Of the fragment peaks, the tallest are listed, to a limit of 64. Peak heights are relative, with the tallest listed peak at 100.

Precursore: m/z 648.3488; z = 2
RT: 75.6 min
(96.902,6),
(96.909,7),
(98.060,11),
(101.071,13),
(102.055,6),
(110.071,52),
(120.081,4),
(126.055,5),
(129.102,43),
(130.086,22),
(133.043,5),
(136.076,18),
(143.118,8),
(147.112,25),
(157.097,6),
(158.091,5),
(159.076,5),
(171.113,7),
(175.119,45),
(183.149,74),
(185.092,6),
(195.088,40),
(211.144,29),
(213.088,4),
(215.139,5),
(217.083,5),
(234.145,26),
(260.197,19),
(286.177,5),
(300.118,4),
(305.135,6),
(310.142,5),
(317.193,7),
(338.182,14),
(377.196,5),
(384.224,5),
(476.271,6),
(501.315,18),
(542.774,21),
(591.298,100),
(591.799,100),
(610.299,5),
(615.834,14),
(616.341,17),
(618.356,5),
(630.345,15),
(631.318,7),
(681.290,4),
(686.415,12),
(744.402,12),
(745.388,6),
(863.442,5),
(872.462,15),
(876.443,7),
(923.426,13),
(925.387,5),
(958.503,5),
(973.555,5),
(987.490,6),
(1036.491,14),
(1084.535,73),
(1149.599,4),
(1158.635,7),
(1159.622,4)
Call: HGQTVSPSEILK
Certainty: good, 90%
Modifications: none
Molecular formula: C56H94N16O19
Calculated mass: 1294.6881 Da
Mass error: -3.9 ppm
Intensity explained: 27%
Backbone bonds with an ion: 7 of 11
Precursor neutral mass: 1294.683 Da
Peak annotations: Imm-H at 110.07, y1-H2O at 129.10, b2 at 195.09, y1 at 147.11, y1-NH3 at 130.09, y2 at 260.20, b10 at 1036.49, Imm-Q at 101.07, b9 at 923.43, y6 at 686.42, y11 at 1158.64, b3-H2O at 305.14, Imm-E at 102.06, y9 at 973.56, b6 at 610.30, b11 at 1149.60
Looks chimeric with: LPPDQQDAIAAR [z=2] - y1 at 175.12, b2 at 211.14, y3 at 317.19, y5 at 501.32, y6 at 616.34, y7 at 744.40, y8 at 872.46, y9 at 987.49, y10 at 1084.54

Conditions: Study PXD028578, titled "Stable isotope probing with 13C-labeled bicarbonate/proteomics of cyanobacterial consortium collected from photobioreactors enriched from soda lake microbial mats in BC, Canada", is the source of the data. Sample conditions: organism: cyanobacterial consortium (Candidatus Phormidium alkaliphilum with heterotrophic bacteria); material: cell pellet; treatment: 13C-bicarbonate (2% 13C); setting: stirred photobioreactor, 16:8 h light:dark. The protein sample was treated with trypsin for digestion. Spectra were acquired by HCD fragmentation; the instrument was Q Exactive.